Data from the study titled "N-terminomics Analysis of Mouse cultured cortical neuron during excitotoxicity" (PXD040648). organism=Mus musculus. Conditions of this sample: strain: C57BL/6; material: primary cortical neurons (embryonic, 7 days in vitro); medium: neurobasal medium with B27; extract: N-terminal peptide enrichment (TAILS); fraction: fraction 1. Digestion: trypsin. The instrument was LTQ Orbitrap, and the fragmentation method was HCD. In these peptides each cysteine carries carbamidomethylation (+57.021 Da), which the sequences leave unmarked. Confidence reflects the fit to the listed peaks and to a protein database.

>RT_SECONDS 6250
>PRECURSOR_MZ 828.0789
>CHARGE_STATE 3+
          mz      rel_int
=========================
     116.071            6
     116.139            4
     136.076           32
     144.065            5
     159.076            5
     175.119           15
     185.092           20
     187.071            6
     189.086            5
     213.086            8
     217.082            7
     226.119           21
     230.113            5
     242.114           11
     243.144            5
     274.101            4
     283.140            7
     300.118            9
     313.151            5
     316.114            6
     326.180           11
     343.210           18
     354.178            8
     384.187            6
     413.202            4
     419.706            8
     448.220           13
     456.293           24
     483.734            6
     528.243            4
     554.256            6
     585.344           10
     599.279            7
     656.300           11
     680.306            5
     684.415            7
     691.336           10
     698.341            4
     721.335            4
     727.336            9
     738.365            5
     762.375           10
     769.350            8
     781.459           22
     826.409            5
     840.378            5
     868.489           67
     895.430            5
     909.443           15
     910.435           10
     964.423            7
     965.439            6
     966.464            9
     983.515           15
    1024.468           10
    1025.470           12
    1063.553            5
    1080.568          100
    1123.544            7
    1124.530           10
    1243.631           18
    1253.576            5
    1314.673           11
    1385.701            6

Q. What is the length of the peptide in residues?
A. A total of 26 residues.

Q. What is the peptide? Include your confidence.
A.
- [Acetyl]-AAGPQSSGAAVSAAAYPDSPVELPAR (99%)

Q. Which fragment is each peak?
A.
1080.568 y10
868.489 y8
136.076 immonium Y
456.293 y4
781.459 y7
226.119 int PQ
185.092 b2
343.210 y3
1243.631 y11
175.119 y1
983.515 y9
326.180 y3-17
1314.673 y12
242.114 b3
300.118 int PDS
213.086 int PD
769.350 b9
354.178 int AGPQ
283.140 int GPQ
554.256 b6
1385.701 y13
680.306 b8-18
313.151 int PQS
840.378 b10
1063.553 y10-17
230.113 int SAA
159.076 int SA
528.243 int PQSSGA
413.202 int SPVE

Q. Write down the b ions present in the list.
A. b2, b3, b6, b9 and b10.